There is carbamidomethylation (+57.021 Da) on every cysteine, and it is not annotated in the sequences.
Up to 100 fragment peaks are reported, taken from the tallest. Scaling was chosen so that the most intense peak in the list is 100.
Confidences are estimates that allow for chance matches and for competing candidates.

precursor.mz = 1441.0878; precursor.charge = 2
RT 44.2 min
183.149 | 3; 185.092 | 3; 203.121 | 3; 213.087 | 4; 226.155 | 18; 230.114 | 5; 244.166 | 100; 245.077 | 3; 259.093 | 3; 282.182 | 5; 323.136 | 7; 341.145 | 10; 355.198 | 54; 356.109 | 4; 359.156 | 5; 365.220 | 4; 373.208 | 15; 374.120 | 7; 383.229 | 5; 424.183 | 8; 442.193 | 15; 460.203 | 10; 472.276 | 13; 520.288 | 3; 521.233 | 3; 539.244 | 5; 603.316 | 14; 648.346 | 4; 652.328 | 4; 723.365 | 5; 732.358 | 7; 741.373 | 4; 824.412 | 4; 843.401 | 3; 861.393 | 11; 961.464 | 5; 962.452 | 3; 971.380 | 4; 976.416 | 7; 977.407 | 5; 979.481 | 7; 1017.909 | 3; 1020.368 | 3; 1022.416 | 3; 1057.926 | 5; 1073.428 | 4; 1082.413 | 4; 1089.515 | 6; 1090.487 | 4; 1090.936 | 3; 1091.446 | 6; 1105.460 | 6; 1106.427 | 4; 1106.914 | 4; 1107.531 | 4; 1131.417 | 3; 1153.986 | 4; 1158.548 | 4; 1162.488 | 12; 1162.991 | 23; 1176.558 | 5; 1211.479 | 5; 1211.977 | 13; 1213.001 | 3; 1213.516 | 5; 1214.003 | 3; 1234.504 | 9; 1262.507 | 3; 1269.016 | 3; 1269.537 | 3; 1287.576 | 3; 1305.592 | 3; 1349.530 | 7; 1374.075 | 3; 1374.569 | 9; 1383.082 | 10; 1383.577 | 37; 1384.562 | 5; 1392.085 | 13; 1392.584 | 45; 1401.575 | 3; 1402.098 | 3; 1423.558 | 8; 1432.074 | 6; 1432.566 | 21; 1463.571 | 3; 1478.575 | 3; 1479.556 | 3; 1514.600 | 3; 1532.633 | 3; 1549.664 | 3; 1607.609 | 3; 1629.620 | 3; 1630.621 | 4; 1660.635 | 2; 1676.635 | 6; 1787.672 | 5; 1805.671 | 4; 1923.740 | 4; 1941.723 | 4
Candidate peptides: {"ETQTPLATHQS[+79.9663]EEDEEDEEMVEPK": "99%"}
Modifications: phosphorylation on S11
Theoretical neutral mass: 2880.1532 Da
Intensity explained: 70%
Taxon: Mus musculus
Peak assignments:
m/z 213.087: b2-H2O+
m/z 226.155: y2-H2O+
m/z 230.114: int. TQ
m/z 244.166: y2+
m/z 245.077: int. ED
m/z 259.093: int. EE
m/z 282.182: int. PLA
m/z 341.145: b3-H2O+
m/z 355.198: y3-H2O+
m/z 356.109: int. EED-H2O
m/z 359.156: b3+
m/z 373.208: y3+
m/z 374.120: int. EED
m/z 383.229: int. TPLA
m/z 442.193: b4-H2O+
m/z 460.203: b4+
m/z 472.276: y4+
m/z 520.288: int. PLATH
m/z 539.244: b5-H2O+
m/z 603.316: y5+
m/z 648.346: int. PLATHQ
m/z 652.328: b6-H2O+
m/z 723.365: b7-H2O+
m/z 732.358: y6+
m/z 741.373: b7+
m/z 824.412: b8-H2O+
m/z 843.401: y7-H2O+
m/z 861.393: y7+
m/z 961.464: b9-H2O+
m/z 962.452: b9-NH3+
m/z 971.380: y16-H3PO4++
m/z 976.416: y8+
m/z 979.481: b9+
m/z 1020.368: y16++
m/z 1089.515: b10-H2O+
m/z 1090.936: b19-H3PO4++
m/z 1091.446: b19-H3PO4++ iso1
m/z 1105.460: y9+
m/z 1106.427: y18++
m/z 1107.531: b10+
m/z 1131.417: b19-NH3++
m/z 1162.488: y20-H3PO4++
m/z 1162.991: y20-H3PO4++ iso1
m/z 1176.558: b11-H3PO4+
m/z 1211.479: y20++
m/z 1211.977: y20++ iso1
m/z 1213.001: y21-H3PO4++
m/z 1234.504: y10+
m/z 1305.592: b12-H3PO4+
m/z 1349.530: y11+
m/z 1392.085: parent-H3PO4++
m/z 1432.074: parent-H2O++
m/z 1432.566: parent-NH3++
m/z 1478.575: y12+
m/z 1514.600: b13-H2O+
m/z 1532.633: b13+
m/z 1549.664: b14-H3PO4+
m/z 1607.609: y13+
m/z 1629.620: b14-H2O+
m/z 1630.621: b14-NH3+
m/z 1676.635: y14-H3PO4+
m/z 1941.723: y16-H3PO4+

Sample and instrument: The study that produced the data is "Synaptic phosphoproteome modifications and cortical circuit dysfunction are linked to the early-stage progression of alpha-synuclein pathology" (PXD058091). The sample was prepared from Mus musculus. Conditions of this sample: strain: C57; material: sensorimotor cortex homogenate; treatment: alpha-synuclein preformed fibrils; time: 3 months post-injection; extract: phosphopeptide enrichment (PolyMAC). enzyme=trypsin. The instrument in this experiment was Orbitrap Fusion Lumos; ions were fragmented by HCD.